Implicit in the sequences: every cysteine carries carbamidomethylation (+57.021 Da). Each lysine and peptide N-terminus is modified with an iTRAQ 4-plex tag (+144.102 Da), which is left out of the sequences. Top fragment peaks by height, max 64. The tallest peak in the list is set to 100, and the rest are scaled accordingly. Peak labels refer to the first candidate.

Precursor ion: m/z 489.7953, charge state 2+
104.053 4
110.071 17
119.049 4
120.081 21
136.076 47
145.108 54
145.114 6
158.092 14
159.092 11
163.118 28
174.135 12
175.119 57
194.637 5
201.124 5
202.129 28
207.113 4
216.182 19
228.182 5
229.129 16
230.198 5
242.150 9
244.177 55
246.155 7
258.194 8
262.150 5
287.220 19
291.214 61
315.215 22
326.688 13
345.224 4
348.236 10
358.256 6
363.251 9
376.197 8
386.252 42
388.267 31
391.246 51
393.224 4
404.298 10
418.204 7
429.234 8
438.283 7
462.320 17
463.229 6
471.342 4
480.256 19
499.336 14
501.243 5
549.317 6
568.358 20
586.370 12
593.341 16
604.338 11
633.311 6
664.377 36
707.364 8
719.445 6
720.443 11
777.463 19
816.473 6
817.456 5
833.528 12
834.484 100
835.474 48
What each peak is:
175.119: y1 +R
246.155: y2 +A
393.224: y3 +F
480.256: y4 +S
593.341: y5 +I
664.377: y6 +A
777.463: y7 +I
202.129: b1 +G
315.215: b2 +I
386.252: b3 +A
499.336: b4 +I
586.370: b5 +S
158.092: y1-NH3
229.129: y2-NH3
376.197: y3-NH3
463.229: y4-NH3
568.358: b5-H2O
174.135: a1
287.220: a2
358.256: a3
471.342: a4
120.081: immonium F
145.108: cleaved tag
Candidate: GIAISFAR
Estimated confidence: 0.99
Alternatives: none found
PTMs: only the fixed ones | Elemental formula: C42[13C]3H75N12[15N]O11 | Monoisotopic mass: 977.5780 Da | Error: -2.0 ppm | Bonds covered: 7 of 7 | From protein: Peroxisomal bifunctional enzyme (Ehhadh, Q9DBM2) | Protein positions: 309-316 | Precursor neutral mass: 977.576 Da | Stretches of unproven order: none

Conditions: The sample derives from Mus musculus. Conditions of this sample: material: sperm; itraq mix: Cmtm4 knockout and wild type. Digested with trypsin. The instrument used was Q Exactive.